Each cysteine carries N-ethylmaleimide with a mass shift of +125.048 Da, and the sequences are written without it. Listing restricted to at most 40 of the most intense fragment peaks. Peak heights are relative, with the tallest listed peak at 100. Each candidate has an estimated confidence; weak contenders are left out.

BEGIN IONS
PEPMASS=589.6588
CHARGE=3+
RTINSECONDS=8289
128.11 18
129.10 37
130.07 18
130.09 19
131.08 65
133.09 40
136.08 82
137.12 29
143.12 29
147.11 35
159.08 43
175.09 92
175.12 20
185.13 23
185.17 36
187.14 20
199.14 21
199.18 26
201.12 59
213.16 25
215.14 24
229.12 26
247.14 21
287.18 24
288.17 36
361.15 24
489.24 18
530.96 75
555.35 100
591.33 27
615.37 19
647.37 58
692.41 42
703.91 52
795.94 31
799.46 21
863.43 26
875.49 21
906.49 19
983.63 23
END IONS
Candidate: SAW(ox)ILM(ox)DLIHPPLTK
Confidence in the match: low
Identified fragments:
m/z 147.11: y1
m/z 555.35: y5
m/z 692.41: y6
m/z 647.37: y11++
m/z 703.91: y12++
m/z 159.08: b2
m/z 361.15: b3
m/z 129.10: y1-H2O
m/z 130.09: y1-NH3
m/z 615.37: y11-CH4SO++
m/z 795.94: y13-H2O++
m/z 131.08: a2
m/z 489.24: internal-ILM(ox)D

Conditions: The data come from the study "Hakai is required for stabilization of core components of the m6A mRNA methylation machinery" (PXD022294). This one is from Drosophila melanogaster. Conditions of this sample: strain: S2R+; material: cells; silac mix: Hakai knockdown (heavy) vs lacZ control knockdown (light), forward. The digest was prepared with trypsin. Run on Q Exactive Plus, fragmented with HCD.